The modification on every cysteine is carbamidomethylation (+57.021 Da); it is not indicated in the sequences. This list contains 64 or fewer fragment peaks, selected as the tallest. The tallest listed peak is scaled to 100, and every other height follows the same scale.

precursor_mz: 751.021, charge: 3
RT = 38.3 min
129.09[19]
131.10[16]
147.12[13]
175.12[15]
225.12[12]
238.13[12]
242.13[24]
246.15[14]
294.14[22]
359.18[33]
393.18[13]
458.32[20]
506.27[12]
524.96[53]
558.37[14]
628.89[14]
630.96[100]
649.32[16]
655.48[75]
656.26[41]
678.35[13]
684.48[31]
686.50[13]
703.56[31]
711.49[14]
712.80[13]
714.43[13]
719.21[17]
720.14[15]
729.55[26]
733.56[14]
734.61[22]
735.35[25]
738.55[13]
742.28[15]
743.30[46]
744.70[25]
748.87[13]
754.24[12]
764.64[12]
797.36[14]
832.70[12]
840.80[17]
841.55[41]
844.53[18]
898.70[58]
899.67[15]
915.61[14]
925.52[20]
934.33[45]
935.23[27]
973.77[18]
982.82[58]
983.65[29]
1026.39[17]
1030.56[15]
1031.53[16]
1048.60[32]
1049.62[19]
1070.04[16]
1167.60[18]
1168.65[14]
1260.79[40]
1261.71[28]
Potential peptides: {"LSSPADGSLQQHDADNGFHVR": "confident"}
Mods: none
Matched intensity: 32%
Protein's organism: Toxoplasma gondii
Measured neutral mass: 2250.041 Da
Order not shown by the fragments: L1-S2, G7-L9, N16-G17, F18-V20
Interpreted peaks:
129.09[19] (?)
131.10[16] (?)
147.12[13] (?)
175.12[15] (y1)
225.12[12] (?)
238.13[12] (?)
242.13[24] (?)
246.15[14] (?)
294.14[22] (?)
359.18[33] (?)
393.18[13] (y3-H2O)
458.32[20] (y8²⁺)
506.27[12] (?)
524.96[53] (?)
558.37[14] (y4)
628.89[14] (?)
630.96[100] (?)
649.32[16] (?)
655.48[75] (y18³⁺)
656.26[41] (?)
678.35[13] (?)
684.48[31] (y19³⁺)
686.50[13] (?)
703.56[31] (?)
711.49[14] (?)
712.80[13] (y12²⁺)
714.43[13] (?)
719.21[17] (?)
720.14[15] (?)
729.55[26] (y6)
733.56[14] (?)
734.61[22] (?)
735.35[25] (?)
738.55[13] (?)
742.28[15] (?)
743.30[46] (?)
744.70[25] (?)
748.87[13] (?)
754.24[12] (?)
764.64[12] (?)
797.36[14] (?)
832.70[12] (?)
840.80[17] (y15²⁺)
841.55[41] (?)
844.53[18] (y7)
898.70[58] (y16²⁺)
899.67[15] (?)
915.61[14] (y8)
925.52[20] (?)
934.33[45] (y17²⁺)
935.23[27] (?)
973.77[18] (?)
982.82[58] (y18²⁺)
983.65[29] (?)
1026.39[17] (y19²⁺)
1030.56[15] (y9)
1031.53[16] (?)
1048.60[32] (?)
1049.62[19] (?)
1070.04[16] (?)
1167.60[18] (y10)
1168.65[14] (y10+i)
1260.79[40] (?)
1261.71[28] (?)

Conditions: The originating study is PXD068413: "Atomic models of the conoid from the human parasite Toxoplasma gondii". The sample comes from Toxoplasma gondii. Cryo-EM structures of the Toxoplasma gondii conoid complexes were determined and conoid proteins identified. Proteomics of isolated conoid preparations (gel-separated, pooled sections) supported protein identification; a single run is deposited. The sample was digested using trypsin. Measurements were performed with Orbitrap Eclipse as the instrument. The fragment scans are low resolution (about ±0.5 m/z).